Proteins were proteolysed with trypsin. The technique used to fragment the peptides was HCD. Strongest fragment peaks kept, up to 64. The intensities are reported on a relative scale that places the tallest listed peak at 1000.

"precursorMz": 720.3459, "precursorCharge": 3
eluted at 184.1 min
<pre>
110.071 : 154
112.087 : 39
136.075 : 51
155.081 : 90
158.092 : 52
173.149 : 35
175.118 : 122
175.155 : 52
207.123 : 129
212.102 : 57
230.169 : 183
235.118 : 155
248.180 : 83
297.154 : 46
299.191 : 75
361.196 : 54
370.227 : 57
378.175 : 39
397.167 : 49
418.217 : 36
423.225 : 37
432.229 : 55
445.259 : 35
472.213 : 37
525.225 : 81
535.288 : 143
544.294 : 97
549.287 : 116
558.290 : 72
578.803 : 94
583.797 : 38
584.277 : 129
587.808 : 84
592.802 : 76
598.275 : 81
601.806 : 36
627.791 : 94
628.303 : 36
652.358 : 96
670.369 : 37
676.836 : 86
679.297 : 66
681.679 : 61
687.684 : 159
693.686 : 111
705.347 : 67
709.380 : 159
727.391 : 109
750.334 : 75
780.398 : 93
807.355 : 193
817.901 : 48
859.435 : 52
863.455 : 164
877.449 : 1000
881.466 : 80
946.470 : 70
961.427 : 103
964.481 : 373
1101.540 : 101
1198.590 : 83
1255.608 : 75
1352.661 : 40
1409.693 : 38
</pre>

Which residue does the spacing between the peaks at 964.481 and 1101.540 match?
That is a gap of 137.059, so it matches histidine (H) (residue mass 137.059).

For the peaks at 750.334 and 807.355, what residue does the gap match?
The gap equals 57.021 and corresponds to glycine (G), which has a residue mass of 57.021.

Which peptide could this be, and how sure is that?
[+229.1629]-S[+79.9663]AGPGAGPGPHSPGAASVYGR
Est. probability: 0.99
Alternative assignments: -

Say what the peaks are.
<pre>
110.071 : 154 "immonium H"
112.087 : 39 "immonium R-NH3"
136.075 : 51 "immonium Y"
155.081 : 90 "int GP"
158.092 : 52 "y1-NH3+"
173.149 : 35 "none"
175.118 : 122 "y1+"
175.155 : 52 "none"
207.123 : 129 "int PH-CO"
212.102 : 57 "int GPG"
230.169 : 183 "whole tag"
235.118 : 155 "int PH"
248.180 : 83 "none"
297.154 : 46 "int PGAA"
299.191 : 75 "none"
361.196 : 54 "none"
370.227 : 57 "b2-H3PO4+"
378.175 : 39 "y3-NH3+"
397.167 : 49 "b1+"
418.217 : 36 "none"
423.225 : 37 "none"
432.229 : 55 "none"
445.259 : 35 "none"
472.213 : 37 "none"
525.225 : 81 "b3+"
535.288 : 143 "none"
544.294 : 97 "none"
549.287 : 116 "b11-H3PO4++"
558.290 : 72 "none"
578.803 : 94 "none"
583.797 : 38 "none"
584.277 : 129 "none"
587.808 : 84 "none"
592.802 : 76 "b12-H3PO4++"
598.275 : 81 "b11++"
601.806 : 36 "none"
627.791 : 94 "none"
628.303 : 36 "y13++"
652.358 : 96 "b6-H3PO4+"
670.369 : 37 "none"
676.836 : 86 "y14++"
679.297 : 66 "b5+"
681.679 : 61 "none"
687.684 : 159 "parent-H3PO4+++"
693.686 : 111 "none"
705.347 : 67 "y15++"
709.380 : 159 "b7-H3PO4+"
727.391 : 109 "none"
750.334 : 75 "b6+"
780.398 : 93 "y8+"
807.355 : 193 "b7+"
817.901 : 48 "y18++"
859.435 : 52 "y9-H2O+"
863.455 : 164 "b9-H3PO4+"
877.449 : 1000 "y9+"
881.466 : 80 "none"
946.470 : 70 "y10-H2O+"
961.427 : 103 "b9+"
964.481 : 373 "y10+"
1101.540 : 101 "y11+"
1198.590 : 83 "y12+"
1255.608 : 75 "y13+"
1352.661 : 40 "y14+"
1409.693 : 38 "y15+"
</pre>